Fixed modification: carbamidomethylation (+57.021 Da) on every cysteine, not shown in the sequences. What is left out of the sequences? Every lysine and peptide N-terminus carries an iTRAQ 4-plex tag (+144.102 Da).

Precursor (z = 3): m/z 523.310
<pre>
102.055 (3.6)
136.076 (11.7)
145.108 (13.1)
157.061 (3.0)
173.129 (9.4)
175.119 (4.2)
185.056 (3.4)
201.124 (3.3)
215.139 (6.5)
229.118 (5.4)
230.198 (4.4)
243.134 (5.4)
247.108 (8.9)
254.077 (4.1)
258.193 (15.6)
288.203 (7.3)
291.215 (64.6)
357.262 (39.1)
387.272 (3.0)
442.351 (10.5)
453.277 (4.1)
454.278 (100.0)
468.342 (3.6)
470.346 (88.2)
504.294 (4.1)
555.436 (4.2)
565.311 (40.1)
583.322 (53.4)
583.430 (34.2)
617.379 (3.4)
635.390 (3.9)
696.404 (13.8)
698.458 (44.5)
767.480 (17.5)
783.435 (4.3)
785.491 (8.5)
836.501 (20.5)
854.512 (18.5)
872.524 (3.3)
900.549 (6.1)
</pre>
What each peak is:
291.215: y1
454.278: y2
583.322: y3
696.404: y4
783.435: y5
258.193: b1
357.262: b2
470.346: b3
583.430: b4
698.458: b5
785.491: b6
872.524: b7
565.311: y3-18
767.480: b6-18
854.512: b7-18
230.198: a1
442.351: a3
555.436: a4
173.129: internal SL-28
201.124: internal SL
215.139: internal LE-28
229.118: internal LD
243.134: internal LE
102.055: imm E
136.076: imm Y
145.108: intact tag
ID: IVLLDSSLEYK [99%]
PTMs: only the fixed ones
Chemical formula: C67[13C]6H122N14[15N]2O21
Theoretical neutral mass: 1566.9112 Da
Protein match: T-complex protein 1 subunit gamma (Cct3, P80318)
Location: 238-248
Species: Mus musculus
Order not shown by the fragments: none

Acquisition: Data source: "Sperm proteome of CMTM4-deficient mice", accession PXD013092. The biological material was derived from Mus musculus. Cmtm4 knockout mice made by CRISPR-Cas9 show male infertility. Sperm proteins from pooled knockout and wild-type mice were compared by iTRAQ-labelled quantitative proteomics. Proteins were cut into peptides with trypsin. Analysis was carried out on Q Exactive.